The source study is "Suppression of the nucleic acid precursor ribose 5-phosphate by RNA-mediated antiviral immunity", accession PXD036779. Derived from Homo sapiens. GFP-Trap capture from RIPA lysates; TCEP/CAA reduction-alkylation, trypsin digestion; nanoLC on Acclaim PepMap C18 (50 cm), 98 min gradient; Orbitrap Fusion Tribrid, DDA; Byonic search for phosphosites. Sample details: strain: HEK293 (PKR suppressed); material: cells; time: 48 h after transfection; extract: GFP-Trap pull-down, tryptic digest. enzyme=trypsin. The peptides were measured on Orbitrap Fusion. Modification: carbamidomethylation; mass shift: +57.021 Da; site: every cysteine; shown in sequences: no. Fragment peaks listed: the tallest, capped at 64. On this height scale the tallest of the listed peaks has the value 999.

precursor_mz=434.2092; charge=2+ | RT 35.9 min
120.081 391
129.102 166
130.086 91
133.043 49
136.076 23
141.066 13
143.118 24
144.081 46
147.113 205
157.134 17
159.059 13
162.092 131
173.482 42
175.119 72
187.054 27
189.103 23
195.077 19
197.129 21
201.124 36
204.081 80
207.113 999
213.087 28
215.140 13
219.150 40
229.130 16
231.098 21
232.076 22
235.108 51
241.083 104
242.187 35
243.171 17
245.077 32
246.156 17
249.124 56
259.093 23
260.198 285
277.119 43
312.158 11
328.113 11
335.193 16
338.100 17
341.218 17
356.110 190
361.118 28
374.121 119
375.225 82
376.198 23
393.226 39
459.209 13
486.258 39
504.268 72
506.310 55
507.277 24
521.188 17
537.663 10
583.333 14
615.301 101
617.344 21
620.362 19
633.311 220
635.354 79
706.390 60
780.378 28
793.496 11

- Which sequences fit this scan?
  1) SFEEDLK (99%)

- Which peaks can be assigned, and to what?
  - 147.11: y1
- 260.20: y2
- 375.23: y3
- 504.27: y4
- 633.31: y5
- 780.38: y6
- 235.11: b2
- 129.10: y1-H2O
- 130.09: y1-NH3
- 242.19: y2-H2O
- 243.17: y2-NH3
- 486.26: y4-H2O
- 615.30: y5-H2O
- 207.11: a2
- 231.10: int EE-CO
- 241.08: int EE-H2O
- 245.08: int ED
- 249.12: int FE-CO
- 259.09: int EE
- 277.12: int FE
- 356.11: int EED-H2O
- 374.12: int EED
- 521.19: int FEED
- 120.08: imm. F

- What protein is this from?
  Endoribonuclease Dicer (DICER1, Q9UPY3), residues 571 to 577.

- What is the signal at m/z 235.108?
  m/z 235.108 is due to b2, that is, the first 2 residues (SF), charge 1+.

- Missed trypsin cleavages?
  No missed sites.